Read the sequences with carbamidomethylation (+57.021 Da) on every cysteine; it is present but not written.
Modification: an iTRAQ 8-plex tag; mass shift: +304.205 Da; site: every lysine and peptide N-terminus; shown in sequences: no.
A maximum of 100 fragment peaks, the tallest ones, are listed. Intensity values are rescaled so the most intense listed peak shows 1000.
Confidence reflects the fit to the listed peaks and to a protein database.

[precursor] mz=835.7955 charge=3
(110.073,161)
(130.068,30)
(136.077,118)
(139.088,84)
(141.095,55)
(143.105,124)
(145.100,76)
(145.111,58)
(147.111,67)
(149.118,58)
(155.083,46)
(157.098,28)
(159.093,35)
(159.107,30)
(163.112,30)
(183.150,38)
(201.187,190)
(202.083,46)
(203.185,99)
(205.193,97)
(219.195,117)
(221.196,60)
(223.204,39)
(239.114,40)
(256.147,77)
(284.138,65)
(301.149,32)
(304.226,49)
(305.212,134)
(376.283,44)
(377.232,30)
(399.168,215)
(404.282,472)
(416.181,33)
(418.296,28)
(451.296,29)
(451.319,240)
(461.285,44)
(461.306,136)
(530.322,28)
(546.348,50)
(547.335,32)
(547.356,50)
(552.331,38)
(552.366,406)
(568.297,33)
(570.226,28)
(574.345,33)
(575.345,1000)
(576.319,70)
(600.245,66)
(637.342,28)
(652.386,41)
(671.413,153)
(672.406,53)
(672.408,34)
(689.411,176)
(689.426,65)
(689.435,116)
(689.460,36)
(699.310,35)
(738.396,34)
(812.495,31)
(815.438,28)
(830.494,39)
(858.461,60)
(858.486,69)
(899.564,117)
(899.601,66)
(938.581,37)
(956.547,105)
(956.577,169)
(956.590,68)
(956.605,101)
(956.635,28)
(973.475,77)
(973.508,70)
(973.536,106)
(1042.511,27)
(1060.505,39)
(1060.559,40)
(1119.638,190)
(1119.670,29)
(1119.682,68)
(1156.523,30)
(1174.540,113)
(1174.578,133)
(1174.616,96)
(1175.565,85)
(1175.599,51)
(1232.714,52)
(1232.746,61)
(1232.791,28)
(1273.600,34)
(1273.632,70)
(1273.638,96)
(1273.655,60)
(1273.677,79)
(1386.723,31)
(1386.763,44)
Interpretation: VGNPWDSNVLYGPLHTK
Estimated confidence: very high
Runners-up: none
Modifications: only the fixed ones; Formula: C101[13C]14H177N29[15N]2O31; Calculated mass: 2504.3637 Da; Matched intensity: 55%; Backbone bonds with an ion: 14 of 16; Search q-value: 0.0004; Protein match: aldehyde dehydrogenase (NAD(+)) (ALDH7A1, A0ABI7ZYH5); Neutral mass: 2504.365 Da; Order taken from the database: S7-N8, P13-L14
Assignments: y1+ 451.319 | y2+ 552.366 | y3+ 689.426 | y5+ 899.564 | y6+ 956.577 | y7+ 1119.638 | y8+ 1232.746 | b1+ 404.282 | b2+ 461.306 | b3+ 575.345 | b4+ 672.406 | b5+ 858.486 | b6+ 973.508 | b8+ 1174.578 | b9+ 1273.655 | b10+ 1386.723 | y3-H2O+ 671.413 | y6-H2O+ 938.581 | y12-H2O++ 815.438 | b7-H2O+ 1042.511 | a1+ 376.283 | a3+ 547.356 | internal-GP 155.083 | internal-SN 202.083 | internal-HT 239.114 | internal-PW-CO 256.147 | internal-PW 284.138 | internal-SNV 301.149 | internal-PWD 399.168 | internal-DSNV 416.181 | internal-PWDSN 600.245 | internal-PWDSNV 699.310 | imm. H 110.073 | imm. Y 136.077 | imm. W 159.093 | whole tag 305.212

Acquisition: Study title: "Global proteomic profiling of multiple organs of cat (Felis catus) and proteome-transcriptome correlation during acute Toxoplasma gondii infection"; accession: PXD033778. Sample: Felis catus. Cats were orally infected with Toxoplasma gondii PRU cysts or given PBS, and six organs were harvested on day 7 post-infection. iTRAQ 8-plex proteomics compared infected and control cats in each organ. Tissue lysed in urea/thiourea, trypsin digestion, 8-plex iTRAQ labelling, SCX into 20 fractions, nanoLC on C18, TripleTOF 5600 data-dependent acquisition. Sample conditions: time: 7 days post-infection. The peptides come from proteins digested with trypsin. Spectra from TripleTOF 5600.